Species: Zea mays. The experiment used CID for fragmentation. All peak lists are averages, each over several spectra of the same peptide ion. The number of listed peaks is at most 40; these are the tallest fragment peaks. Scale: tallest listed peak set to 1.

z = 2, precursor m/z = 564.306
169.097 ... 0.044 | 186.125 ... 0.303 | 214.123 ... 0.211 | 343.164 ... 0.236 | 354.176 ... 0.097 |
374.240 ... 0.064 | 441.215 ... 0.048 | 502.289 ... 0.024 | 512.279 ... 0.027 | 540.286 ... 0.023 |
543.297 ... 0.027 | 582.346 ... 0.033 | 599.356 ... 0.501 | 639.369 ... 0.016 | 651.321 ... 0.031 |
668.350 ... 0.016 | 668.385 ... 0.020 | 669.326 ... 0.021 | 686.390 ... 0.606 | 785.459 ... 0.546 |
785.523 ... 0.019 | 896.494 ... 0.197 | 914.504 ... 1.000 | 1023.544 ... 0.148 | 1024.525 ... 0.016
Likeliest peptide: NVEVSPQQVK (confident)
Mods: none | Monoisotopic mass: 1126.5982 Da | Bonds covered: 5 of 9
Identified fragments:
169.097 ... 0.044 <unassigned> | 186.125 ... 0.303 <a2> | 214.123 ... 0.211 <b2> | 343.164 ... 0.236 <b3> | 354.176 ... 0.097 <internal PQQ> |
374.240 ... 0.064 <y3> | 441.215 ... 0.048 <internal SPQQ> | 502.289 ... 0.024 <unassigned> | 512.279 ... 0.027 <unassigned> | 540.286 ... 0.023 <unassigned> |
543.297 ... 0.027 <unassigned> | 582.346 ... 0.033 <unassigned> | 599.356 ... 0.501 <y5> | 639.369 ... 0.016 <unassigned> | 651.321 ... 0.031 <unassigned> |
668.350 ... 0.016 <unassigned> | 668.385 ... 0.020 <y6-H2O> | 669.326 ... 0.021 <unassigned> | 686.390 ... 0.606 <y6> | 785.459 ... 0.546 <y7> |
785.523 ... 0.019 <unassigned> | 896.494 ... 0.197 <y8-H2O> | 914.504 ... 1.000 <y8> | 1023.544 ... 0.148 <unassigned> | 1024.525 ... 0.016 <unassigned>